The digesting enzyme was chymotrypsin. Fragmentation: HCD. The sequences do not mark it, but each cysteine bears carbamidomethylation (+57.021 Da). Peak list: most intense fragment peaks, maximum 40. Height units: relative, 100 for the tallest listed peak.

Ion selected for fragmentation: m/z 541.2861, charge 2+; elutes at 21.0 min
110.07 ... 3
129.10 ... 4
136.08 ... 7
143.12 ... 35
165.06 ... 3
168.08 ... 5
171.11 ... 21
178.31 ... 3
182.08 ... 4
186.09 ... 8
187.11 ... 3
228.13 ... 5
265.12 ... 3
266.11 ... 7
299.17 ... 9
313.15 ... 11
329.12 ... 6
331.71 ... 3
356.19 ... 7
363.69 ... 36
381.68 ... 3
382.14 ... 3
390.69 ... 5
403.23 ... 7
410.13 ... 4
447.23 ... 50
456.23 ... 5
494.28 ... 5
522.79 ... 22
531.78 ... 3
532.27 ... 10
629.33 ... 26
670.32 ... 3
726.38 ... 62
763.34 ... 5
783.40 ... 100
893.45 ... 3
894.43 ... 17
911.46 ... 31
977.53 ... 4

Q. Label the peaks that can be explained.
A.
| m/z | ion |
|---|---|
| 403.23 | y3 +RDL |
| 532.27 | y4 +E |
| 629.33 | y5 +P |
| 726.38 | y6 +P |
| 363.69 | y6^2 |
| 783.40 | y7 +G |
| 911.46 | y8 +Q |
| 456.23 | y8^2 |
| 171.11 | b2 +AV |
| 299.17 | b3 +Q |
| 356.19 | b4 +G |
| 893.45 | y8-H2O |
| 894.43 | y8-NH3 |
| 447.23 | y8-H2O^2 |
| 143.12 | a2 |
| 186.09 | int QG |
| 228.13 | int VQ |

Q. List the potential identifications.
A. AVQGPPERDL
Conf.: high

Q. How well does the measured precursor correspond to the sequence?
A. From the calculated m/z, 541.2855, an error of +1.2 ppm follows.